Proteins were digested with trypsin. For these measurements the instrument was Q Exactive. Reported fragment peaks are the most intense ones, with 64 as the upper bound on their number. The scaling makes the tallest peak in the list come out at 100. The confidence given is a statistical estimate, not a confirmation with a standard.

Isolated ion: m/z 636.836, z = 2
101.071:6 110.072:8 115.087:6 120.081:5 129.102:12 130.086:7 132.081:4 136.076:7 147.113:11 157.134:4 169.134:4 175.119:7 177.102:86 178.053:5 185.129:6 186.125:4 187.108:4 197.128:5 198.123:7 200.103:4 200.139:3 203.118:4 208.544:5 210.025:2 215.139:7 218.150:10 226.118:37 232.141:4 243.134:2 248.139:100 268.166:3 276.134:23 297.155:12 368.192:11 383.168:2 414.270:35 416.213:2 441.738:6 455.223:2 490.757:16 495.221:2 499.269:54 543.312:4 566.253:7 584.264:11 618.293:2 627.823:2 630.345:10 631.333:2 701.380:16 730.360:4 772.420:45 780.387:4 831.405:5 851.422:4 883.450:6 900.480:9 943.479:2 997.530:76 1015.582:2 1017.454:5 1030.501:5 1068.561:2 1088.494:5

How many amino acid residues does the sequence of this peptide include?
12 amino acid residues.

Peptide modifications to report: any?
Yes, namely carbamidomethylation on the N-terminus.

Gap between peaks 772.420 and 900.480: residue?
Taking the difference yields 128.060, in agreement with glutamine (Q), residue mass 128.059.

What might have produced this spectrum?
[Carbamidomethyl]-FAPQAASEPVAK
Est. probability: 0.85

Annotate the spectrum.
101.071	immonium Q
120.081	immonium F
129.102	y1-H2O+
130.086	y1-NH3+
147.113	y1+
169.134	PV-CO internal
177.102	a1+
197.128	PV internal
198.123	PQ-CO internal
200.103	QA internal
200.139	y2-H2O+
218.150	y2+
226.118	PQ internal
248.139	a2+
268.166	PVA internal
276.134	b2+
297.155	APQ internal
368.192	APQA internal
414.270	y4+
441.738	y9-H2O++
455.223	PQAAS internal
490.757	y10-NH3++
499.269	y10++
543.312	y5+
584.264	PQAASE internal
627.823	precursor-H2O++
630.345	y6+
701.380	y7+
772.420	y8+
883.450	y9-NH3+
900.480	y9+
997.530	y10+
1068.561	y11+

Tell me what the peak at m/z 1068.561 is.
m/z 1068.561: y11+, the last 11 residues (APQAASEPVAK), charge 1+.

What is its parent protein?
Large ribosomal subunit protein uL22 (rplV, A0A9R0U636), residues 51 to 62.